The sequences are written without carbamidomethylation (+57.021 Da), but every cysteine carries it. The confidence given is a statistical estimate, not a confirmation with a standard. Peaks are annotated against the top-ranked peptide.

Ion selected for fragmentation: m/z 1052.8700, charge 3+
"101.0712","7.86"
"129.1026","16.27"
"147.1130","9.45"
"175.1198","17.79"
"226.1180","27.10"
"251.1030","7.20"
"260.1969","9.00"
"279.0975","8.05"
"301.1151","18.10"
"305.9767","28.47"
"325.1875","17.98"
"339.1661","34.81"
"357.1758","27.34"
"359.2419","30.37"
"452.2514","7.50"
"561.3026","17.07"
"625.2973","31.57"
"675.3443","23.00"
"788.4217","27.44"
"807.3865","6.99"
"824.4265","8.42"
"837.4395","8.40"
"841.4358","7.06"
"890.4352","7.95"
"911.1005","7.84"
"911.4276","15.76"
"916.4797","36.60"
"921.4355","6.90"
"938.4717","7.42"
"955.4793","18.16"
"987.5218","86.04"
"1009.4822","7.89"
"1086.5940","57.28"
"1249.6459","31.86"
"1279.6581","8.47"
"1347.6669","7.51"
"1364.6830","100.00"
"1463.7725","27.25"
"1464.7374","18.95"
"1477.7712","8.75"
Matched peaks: 175.1198 y1 +R; 359.2419 y3 +AI; 561.3026 y5 +SD; 675.3443 y6 +N; 788.4217 y7 +L; 916.4797 y8 +Q; 987.5218 y9 +A; 1086.5940 y10 +V; 1249.6459 y11 +Y; 938.4717 y17(2+); 357.1758 b3 +ELN; 841.4358 b8; 837.4395 y15-NH3(2+); 339.1661 b3-H2O; 452.2514 b4-H2O; 824.4265 b8-NH3; 301.1151 int. GQD; 101.0712 imm. Q
Leading candidate: ELNLQSGVDPEVGQDLVNYVAQLNSDAIR (confidence 0.90)
Molecular formula: C135H218N38O49 | Calculated monoisotopic mass: 3155.5735 Da | Precursor mass error: +4.6 ppm | Intensity explained: 53% | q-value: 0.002 | Observed mass: 3155.588 Da

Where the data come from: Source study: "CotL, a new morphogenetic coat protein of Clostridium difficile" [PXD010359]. The sample was sourced from Clostridioides difficile 630. Sample conditions: strain: 630; material: spores; extract: total spore proteins, urea 8 M. Proteins were cut into peptides with trypsin. Precursors were fragmented using HCD; instrument: Q Exactive HF.